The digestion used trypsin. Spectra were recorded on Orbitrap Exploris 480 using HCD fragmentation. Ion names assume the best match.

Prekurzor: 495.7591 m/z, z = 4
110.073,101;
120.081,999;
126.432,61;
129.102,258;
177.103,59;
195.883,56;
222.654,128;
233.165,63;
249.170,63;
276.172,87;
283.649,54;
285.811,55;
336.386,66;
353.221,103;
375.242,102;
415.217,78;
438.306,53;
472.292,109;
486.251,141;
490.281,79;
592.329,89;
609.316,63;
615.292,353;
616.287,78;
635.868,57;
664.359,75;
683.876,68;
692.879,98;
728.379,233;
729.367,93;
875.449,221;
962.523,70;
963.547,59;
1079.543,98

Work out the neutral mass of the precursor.
1979.007 Da, which is the difference m/z − 1.00728 multiplied by 4.

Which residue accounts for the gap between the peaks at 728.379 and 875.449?
The two peaks differ by 147.070; this matches phenylalanine (F), residue mass 147.068.

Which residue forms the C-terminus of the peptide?
That is lysine (K).

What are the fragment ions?
415.217 y_3; 486.251 y_4; 615.292 y_5; 728.379 y_6; 875.449 y_7; 1079.543 y_9; 276.172 b_2; 375.242 b_3; 472.292 b_4; 129.102 y_1-H2O; 438.306 int. KVPL; 110.073 Imm-H; 120.081 Imm-F

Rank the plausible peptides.
#1 FKVPLNSDGFFLEAHMK [99%]

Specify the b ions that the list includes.
b2, b3 and b4.

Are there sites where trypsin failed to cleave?
missed=1; after K2.

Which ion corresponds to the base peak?
The peak at m/z 120.081 belongs to Imm-F, i.e. the immonium ion of phenylalanine.